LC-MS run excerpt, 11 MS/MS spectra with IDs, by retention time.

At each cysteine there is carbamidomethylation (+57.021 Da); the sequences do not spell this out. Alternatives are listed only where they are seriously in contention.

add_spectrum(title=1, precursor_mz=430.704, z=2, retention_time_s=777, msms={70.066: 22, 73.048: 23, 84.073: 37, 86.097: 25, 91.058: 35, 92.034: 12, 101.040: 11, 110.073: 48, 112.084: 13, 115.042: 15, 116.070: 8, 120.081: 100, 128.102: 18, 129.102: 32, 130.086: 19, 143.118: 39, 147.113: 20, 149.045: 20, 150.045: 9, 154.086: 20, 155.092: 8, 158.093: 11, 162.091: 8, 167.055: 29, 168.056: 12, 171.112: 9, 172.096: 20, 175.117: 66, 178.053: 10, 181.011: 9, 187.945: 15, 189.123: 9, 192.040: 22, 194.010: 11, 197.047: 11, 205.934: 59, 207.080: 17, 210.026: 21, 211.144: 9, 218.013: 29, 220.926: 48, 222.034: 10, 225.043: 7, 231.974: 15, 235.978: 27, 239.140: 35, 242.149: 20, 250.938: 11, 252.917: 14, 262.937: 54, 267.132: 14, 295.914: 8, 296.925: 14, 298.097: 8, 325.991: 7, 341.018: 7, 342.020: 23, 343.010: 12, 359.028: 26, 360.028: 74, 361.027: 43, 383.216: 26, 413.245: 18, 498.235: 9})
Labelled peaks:
m/z 110.073: imm(H)
m/z 120.081: imm(F)
m/z 158.093: y1-NH3
m/z 175.117: y1
m/z 383.216: y3
m/z 498.235: y4
Ranking:
- FSQDHAR, 0.90
PTMs: none | Neutral mass: 859.393 Da

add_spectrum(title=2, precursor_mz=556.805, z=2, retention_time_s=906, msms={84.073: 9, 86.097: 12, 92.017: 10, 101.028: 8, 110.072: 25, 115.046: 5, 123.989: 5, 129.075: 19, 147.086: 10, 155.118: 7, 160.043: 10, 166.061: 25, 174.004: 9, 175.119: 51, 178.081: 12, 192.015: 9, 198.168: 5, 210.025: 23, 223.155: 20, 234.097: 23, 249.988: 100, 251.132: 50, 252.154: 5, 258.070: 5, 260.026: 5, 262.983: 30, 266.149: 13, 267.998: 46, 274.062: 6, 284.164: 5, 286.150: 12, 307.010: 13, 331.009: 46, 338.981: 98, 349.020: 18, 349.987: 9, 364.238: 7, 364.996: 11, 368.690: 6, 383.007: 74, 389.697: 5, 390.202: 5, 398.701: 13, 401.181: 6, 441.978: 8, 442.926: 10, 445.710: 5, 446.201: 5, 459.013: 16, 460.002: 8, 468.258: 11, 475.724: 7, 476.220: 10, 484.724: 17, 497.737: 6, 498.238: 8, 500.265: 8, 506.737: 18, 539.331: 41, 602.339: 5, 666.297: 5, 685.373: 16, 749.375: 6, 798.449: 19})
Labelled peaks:
m/z 86.097: imm(L/I)
m/z 110.072: imm(H)
m/z 175.119: y1
m/z 223.155: a2
m/z 364.238: b3
m/z 500.265: y8(2+)
m/z 602.339: y5
m/z 685.373: y6-CH4SO
m/z 749.375: y6
Ranking:
- IHLM(+15.99)QNGKR, 0.90
PTMs: oxidation on M4 | Neutral mass: 1111.595 Da

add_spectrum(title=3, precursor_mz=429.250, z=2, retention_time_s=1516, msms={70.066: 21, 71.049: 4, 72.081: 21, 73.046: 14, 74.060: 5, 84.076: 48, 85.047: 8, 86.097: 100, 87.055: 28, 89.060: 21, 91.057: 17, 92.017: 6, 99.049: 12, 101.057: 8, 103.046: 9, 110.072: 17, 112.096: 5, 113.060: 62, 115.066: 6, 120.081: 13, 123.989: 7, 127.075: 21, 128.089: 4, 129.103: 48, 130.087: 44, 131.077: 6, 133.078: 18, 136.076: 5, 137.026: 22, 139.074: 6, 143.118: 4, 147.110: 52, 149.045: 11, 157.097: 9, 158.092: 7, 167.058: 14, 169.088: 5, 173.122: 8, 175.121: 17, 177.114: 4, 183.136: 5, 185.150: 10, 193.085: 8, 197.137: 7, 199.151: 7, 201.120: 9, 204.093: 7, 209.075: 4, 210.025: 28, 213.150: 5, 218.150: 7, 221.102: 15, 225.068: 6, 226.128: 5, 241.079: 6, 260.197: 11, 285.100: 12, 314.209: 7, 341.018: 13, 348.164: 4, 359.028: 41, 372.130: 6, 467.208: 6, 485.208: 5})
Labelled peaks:
m/z 86.097: imm(L/I)
m/z 110.072: imm(H)
m/z 129.103: y1-H2O
m/z 130.087: y1-NH3
m/z 221.102: b2-CH4SO
m/z 260.197: y2
m/z 285.100: b2
m/z 314.209: internal SLL
m/z 372.130: b3
m/z 467.208: b4-H2O
m/z 485.208: b4
Ranking:
- M(+15.99)HSLLIK, 0.98
PTMs: oxidation on M1 | Neutral mass: 856.485 Da

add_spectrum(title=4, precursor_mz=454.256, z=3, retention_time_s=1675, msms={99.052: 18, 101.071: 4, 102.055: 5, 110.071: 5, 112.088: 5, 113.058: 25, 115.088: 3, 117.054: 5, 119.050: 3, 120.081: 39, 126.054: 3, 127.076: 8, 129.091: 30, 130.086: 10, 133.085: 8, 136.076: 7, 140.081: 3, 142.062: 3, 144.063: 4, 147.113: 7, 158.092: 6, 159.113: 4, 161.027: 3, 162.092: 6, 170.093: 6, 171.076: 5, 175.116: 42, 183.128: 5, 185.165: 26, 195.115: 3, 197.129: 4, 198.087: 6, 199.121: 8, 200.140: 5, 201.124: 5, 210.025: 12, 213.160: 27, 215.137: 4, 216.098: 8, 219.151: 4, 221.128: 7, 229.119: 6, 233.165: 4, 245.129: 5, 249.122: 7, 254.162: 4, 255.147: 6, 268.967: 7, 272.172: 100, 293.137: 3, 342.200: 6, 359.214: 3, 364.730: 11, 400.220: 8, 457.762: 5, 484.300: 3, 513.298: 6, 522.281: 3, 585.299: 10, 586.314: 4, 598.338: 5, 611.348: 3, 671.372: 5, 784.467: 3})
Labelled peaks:
m/z 112.088: imm(R-NH3)
m/z 120.081: imm(F)
m/z 158.092: y1-NH3
m/z 198.087: b2-H2O
m/z 216.098: b2
m/z 254.162: y2-H2O
m/z 255.147: y2-NH3
m/z 272.172: y2
m/z 400.220: internal GVKD
m/z 784.467: y7
Ranking:
- TNTFIIGVKDPR, 0.90
PTMs: none | Neutral mass: 1359.746 Da

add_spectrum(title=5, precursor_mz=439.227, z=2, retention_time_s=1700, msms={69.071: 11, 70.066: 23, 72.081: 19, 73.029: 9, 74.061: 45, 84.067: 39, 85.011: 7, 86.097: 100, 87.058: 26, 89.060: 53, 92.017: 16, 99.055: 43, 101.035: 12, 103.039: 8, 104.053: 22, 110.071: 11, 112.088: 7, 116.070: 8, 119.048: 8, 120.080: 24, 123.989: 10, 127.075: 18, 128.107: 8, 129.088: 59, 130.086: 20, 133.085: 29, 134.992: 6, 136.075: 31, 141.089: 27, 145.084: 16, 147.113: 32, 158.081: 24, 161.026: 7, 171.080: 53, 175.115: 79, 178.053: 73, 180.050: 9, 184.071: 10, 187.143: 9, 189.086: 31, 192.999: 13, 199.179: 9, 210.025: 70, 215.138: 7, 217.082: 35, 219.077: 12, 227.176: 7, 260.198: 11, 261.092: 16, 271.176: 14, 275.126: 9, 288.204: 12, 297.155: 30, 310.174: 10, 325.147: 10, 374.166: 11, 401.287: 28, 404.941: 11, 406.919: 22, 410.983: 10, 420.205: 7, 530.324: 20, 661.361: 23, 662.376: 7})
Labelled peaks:
m/z 74.061: a1
m/z 86.097: imm(L/I)
m/z 104.053: imm(M)
m/z 112.088: imm(R-NH3)
m/z 175.115: y1
m/z 189.086: a2
m/z 217.082: b2
m/z 271.176: y2-NH3
m/z 288.204: y2
m/z 401.287: y3
m/z 530.324: y4
m/z 661.361: y5
Ranking:
- TDMELLR, 0.98
PTMs: none | Neutral mass: 876.439 Da

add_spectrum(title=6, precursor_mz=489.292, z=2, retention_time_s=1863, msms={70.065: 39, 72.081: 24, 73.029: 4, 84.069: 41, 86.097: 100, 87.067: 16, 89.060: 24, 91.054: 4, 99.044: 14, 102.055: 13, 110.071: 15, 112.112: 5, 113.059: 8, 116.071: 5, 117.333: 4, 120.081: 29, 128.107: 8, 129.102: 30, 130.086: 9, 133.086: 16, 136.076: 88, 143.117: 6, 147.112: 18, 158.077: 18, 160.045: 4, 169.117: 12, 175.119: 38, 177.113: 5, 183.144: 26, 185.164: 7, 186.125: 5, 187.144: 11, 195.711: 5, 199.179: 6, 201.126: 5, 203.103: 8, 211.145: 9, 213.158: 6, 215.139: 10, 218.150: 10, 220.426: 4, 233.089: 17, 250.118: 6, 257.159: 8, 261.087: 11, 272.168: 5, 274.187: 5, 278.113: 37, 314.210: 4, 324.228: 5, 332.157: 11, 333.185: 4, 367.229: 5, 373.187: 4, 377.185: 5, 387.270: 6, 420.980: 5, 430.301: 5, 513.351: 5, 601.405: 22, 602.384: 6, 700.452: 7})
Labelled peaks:
m/z 72.081: imm(V)
m/z 86.097: imm(L/I)
m/z 136.076: imm(Y)
m/z 175.119: y1
m/z 250.118: a2
m/z 257.159: y2-NH3
m/z 261.087: b2-NH3
m/z 274.187: y2
m/z 278.113: b2
m/z 314.210: internal VLT
m/z 377.185: b3
m/z 387.270: y3
m/z 601.405: y5
Ranking:
- YNVLTLVR, 0.98
PTMs: none | Neutral mass: 976.569 Da

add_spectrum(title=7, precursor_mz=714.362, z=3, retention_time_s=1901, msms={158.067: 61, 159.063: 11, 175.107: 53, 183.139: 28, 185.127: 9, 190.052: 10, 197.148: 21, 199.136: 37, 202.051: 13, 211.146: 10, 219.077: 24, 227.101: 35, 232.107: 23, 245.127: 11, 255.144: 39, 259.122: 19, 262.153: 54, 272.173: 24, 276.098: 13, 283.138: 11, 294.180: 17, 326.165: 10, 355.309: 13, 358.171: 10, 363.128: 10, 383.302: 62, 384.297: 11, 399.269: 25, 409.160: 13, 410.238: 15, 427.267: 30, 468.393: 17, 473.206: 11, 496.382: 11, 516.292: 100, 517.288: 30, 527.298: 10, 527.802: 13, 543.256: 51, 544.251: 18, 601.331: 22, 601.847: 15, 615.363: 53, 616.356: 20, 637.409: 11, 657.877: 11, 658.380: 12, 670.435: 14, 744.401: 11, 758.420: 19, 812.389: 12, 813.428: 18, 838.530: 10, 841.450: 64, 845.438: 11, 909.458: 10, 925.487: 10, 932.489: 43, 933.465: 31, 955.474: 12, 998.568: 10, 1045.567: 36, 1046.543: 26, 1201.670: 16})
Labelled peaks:
m/z 255.144: y2-NH3
m/z 272.173: y2
m/z 410.238: b4-NH3
m/z 427.267: b4
m/z 473.206: internal PIM(+15.99)D
m/z 516.292: y4
m/z 615.363: y5
m/z 637.409: b6
m/z 744.401: y6
m/z 841.450: y7
Ranking:
- KANIPIM(+15.99)DTGENPEVPFPR, 0.90
PTMs: oxidation on M7 | Neutral mass: 2140.064 Da

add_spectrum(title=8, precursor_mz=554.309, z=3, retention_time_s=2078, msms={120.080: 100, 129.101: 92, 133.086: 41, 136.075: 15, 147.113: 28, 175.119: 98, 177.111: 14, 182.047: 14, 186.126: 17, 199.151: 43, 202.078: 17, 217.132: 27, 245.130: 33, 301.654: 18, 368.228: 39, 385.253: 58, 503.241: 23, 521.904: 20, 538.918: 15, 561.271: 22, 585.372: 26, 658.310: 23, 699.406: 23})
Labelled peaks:
m/z 120.080: imm(F)
m/z 175.119: y1
m/z 217.132: internal PF-CO
m/z 245.130: internal PF
m/z 368.228: y3-NH3
m/z 385.253: y3
m/z 585.372: y5
m/z 699.406: y6
Ranking:
- KTPFIDM(+15.99)LNSLPLR, 0.90
PTMs: oxidation on M7 | Neutral mass: 1659.905 Da

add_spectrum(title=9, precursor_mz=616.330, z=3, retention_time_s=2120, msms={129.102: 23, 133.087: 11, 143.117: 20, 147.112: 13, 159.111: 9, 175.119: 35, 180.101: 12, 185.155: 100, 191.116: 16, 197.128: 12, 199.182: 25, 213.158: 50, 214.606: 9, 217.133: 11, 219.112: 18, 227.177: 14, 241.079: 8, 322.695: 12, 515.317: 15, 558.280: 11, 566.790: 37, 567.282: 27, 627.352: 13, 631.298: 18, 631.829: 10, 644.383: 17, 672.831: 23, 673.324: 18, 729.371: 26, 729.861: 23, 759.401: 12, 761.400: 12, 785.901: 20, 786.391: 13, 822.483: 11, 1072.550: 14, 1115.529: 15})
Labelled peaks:
m/z 175.119: y1
m/z 213.158: b2
m/z 322.695: y5(2+)
m/z 558.280: y9-NH3(2+)
m/z 566.790: y9(2+)
m/z 627.352: y5-NH3
m/z 644.383: y5
Ranking:
- LVILM(+15.99)EPFEDALRER, 0.90
PTMs: oxidation on M5 | Neutral mass: 1845.968 Da

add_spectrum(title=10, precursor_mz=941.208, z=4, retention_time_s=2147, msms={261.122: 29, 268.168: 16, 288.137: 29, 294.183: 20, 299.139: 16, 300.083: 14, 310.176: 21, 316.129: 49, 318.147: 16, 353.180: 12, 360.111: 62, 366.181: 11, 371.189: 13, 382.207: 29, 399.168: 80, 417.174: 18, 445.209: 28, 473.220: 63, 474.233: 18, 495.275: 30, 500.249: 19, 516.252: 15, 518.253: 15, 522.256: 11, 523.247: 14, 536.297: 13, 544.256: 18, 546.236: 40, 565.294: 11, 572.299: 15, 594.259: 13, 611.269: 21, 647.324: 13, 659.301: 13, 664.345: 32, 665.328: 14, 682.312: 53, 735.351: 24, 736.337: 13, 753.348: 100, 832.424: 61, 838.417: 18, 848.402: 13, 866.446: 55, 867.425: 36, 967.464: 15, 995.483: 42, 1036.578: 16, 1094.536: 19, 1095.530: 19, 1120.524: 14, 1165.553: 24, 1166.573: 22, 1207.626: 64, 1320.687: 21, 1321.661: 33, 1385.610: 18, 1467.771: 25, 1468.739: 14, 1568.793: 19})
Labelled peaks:
m/z 310.176: y2
m/z 316.129: internal APM(+15.99)
m/z 366.181: b3
m/z 382.207: internal PGLN
m/z 572.299: y4
m/z 611.269: b6
m/z 682.312: b7
m/z 735.351: b8-H2O
m/z 753.348: b8
m/z 832.424: y6
m/z 866.446: b9
m/z 995.483: y7
m/z 1094.536: b11
m/z 1095.530: b11 M+1
m/z 1165.553: b23-NH3(2+)
Ranking:
- HLDSSAAAIIDAPM(+15.99)DIPGLNLSQQEYYPYVYYK, 0.90
PTMs: oxidation on M14 | Neutral mass: 3760.803 Da

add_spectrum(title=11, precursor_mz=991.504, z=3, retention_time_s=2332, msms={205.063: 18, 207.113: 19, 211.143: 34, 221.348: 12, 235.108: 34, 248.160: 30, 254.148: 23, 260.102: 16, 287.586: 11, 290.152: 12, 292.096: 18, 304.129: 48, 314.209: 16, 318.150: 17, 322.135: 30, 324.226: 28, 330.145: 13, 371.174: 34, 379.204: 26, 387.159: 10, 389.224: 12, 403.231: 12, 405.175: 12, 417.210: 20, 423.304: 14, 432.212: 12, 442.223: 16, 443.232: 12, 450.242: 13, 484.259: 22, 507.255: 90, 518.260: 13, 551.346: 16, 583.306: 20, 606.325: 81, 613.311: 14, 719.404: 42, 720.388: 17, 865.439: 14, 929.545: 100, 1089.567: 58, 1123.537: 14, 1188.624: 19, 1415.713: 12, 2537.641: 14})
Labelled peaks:
m/z 205.063: internal M(+15.99)G
m/z 207.113: a2
m/z 211.143: internal PI
m/z 235.108: b2
m/z 248.160: y2
m/z 292.096: internal SGM(+15.99)
m/z 304.129: b3-H2O
m/z 322.135: b3
m/z 324.226: internal PII
m/z 371.174: internal CPI
m/z 379.204: y3
m/z 405.175: internal M(+15.99)GIS
m/z 417.210: b4-H2O
m/z 450.242: y4
m/z 484.259: internal CPII
m/z 507.255: y5
m/z 606.325: y6
m/z 719.404: y7
m/z 865.439: b8
m/z 929.545: y9
m/z 1089.567: y10
m/z 1123.537: b11
m/z 1188.624: y11
Ranking:
- YASILM(+15.99)GISNGVGTLSGM(+15.99)VCPIIVGAMTK, 0.90
PTMs: oxidation on M6 and oxidation on M18 | Neutral mass: 2971.490 Da

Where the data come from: Taxonomy: Mus musculus. The study asks how aging changes the amount and protein cargo of extracellular vesicles in the mouse brain. EV fractions were isolated from hemibrains of 4-, 12- and 22-month-old mice (6 per age, both sexes) and profiled by label-free proteomics. Conditions of this sample: strain: C57BL/6J; material: brain extracellular vesicles. Proteins were subjected to digestion with trypsin. The instrument was Q Exactive HF.